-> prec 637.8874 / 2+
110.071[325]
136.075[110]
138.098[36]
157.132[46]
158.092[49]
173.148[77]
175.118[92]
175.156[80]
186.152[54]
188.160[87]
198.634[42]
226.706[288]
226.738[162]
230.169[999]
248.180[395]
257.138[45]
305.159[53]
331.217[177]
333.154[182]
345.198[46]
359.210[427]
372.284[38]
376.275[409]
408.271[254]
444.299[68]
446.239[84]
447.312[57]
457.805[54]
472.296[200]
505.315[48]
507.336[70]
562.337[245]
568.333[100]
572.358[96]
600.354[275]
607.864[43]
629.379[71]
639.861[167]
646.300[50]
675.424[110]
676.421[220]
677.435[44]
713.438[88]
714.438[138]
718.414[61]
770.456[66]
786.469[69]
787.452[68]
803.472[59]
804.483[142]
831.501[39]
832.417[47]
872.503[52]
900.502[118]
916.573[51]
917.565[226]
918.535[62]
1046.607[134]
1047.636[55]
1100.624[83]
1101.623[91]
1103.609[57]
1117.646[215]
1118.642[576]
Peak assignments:
m/z 230.17: tag ion
m/z 331.22: a1
m/z 359.21: b1
m/z 376.28: y1
m/z 444.30: a2
m/z 472.30: b2
m/z 505.32: y2
m/z 562.34: y3
m/z 572.36: a3
m/z 600.35: b3
m/z 629.38: prec-NH3++
m/z 675.42: y4
m/z 713.44: b4
m/z 770.46: b5
m/z 803.47: y5
m/z 916.57: y6
Match: (tmt)-ELQIGEK(tmt), 99%
Mods: a TMT 6/10/11-plex tag on the N-terminus and a TMT 6/10/11-plex tag on K7; Molecular formula: C51[13C]8H101N11[15N]2O17; Calculated monoisotopic mass: 1273.7647 Da; Precursor mass error: -3.5 ppm; Bonds covered: 6 of 6; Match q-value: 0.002; Order taken from the database: none

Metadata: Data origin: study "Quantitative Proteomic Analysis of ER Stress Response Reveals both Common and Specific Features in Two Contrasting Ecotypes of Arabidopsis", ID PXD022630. The sample was taken from Arabidopsis thaliana. The study compares the proteome response to endoplasmic reticulum stress, induced by tunicamycin, in seedlings of two Arabidopsis ecotypes (Col and Ler) differing in stress sensitivity, with a bzip28 bzip60 double mutant in the Col background as a further control. Untreated and treated seedlings were analysed in three biological replicates using TMT isobaric labelling, so each run holds a mix of conditions. Sample conditions: material: whole seedlings. Protease: trypsin. MS2 spectra: HCD, acquired on Q Exactive.